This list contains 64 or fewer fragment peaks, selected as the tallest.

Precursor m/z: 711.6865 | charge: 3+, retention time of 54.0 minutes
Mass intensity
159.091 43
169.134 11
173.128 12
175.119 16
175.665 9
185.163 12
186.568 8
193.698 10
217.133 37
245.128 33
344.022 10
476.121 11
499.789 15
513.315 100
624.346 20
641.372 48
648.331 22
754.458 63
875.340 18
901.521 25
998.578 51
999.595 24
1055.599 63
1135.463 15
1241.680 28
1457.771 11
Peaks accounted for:
- 175.12: y1
- 513.32: y4
- 641.37: y5
- 754.46: y6
- 901.52: y7
- 998.58: y8
- 499.79: y8^2+
- 1055.60: y9
- 1241.68: y10
- 1135.46: b10
- 624.35: y5-NH3
- 875.34: b8-NH3
- 217.13: internal-PF-CO
- 245.13: internal-PF
- 159.09: W immonium
Candidates, best first:
  VDAEDNTFWGPFIQPQIR - probable, 90%
Precursor error: +2.3 ppm
Share of listed intensity explained: 81%
Bonds covered: 8 of 17
Protein: Probable tubulin--tyrosine ligase PBY1 (PBY1, P38254)
Location: 67-84
Taxon: Saccharomyces cerevisiae
Neutral mass: 2132.038 Da
Order not fixed by the main ion series: V1-F8, P15-I17

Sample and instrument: Organism(s): Saccharomyces cerevisiae. Sample details: method: Orbitrap Fusion Lumos, C-terminal FLAG tag dataset. Digestion protease: trypsin.